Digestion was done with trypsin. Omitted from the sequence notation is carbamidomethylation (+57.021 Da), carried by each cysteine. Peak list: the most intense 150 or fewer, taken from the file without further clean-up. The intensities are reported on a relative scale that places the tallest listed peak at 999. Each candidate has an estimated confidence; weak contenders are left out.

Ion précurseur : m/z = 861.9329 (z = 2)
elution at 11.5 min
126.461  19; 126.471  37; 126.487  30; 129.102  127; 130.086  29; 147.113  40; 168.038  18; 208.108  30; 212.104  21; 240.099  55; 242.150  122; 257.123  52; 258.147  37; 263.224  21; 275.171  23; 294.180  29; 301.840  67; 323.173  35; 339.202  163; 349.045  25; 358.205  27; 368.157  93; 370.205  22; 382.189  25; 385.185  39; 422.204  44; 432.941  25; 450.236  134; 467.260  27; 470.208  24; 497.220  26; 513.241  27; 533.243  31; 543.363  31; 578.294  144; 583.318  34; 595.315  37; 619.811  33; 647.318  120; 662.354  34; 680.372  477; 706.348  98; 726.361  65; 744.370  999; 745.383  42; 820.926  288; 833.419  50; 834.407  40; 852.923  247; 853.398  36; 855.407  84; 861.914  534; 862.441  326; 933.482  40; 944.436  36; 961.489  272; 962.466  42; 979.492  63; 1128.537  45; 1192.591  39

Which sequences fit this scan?
1) QPLQQQQQPPQM(+15.99)QK (high, 99%)

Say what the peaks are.
129.102 y1-H2O+, 130.086 y1-NH3+, 147.113 y1+, 208.108 b2-H2O+, 242.150 int(LQ), 257.123 int(QQ), 258.147 y2-NH3+, 275.171 y2+, 323.173 int(QPP), 339.202 b3+, 358.205 y3-CH4SO+, 370.205 int(LQQ), 385.185 int(QQQ), 422.204 y3+, 450.236 b4-NH3+, 467.260 b4+, 470.208 int(PPQM(+15.99)), 513.241 int(QQQQ), 533.243 y4-NH3+, 578.294 b5-NH3+, 583.318 y5-CH4SO+, 595.315 b5+, 647.318 y5+, 680.372 y6-CH4SO+, 706.348 b6-NH3+, 744.370 y6+, 833.419 b7-H2O+, 834.407 b7-NH3+, 852.923 precursor-H2O++, 855.407 y7-NH3+, 961.489 b8-H2O+, 962.466 b8-NH3+, 979.492 b8+, 1128.537 y9+

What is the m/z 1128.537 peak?
m/z 1128.537 = y9+; the last 9 residues (QQQPPQMQK), charge 1+.

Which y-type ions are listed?
y1, y2, y3, y5, y6 and y9.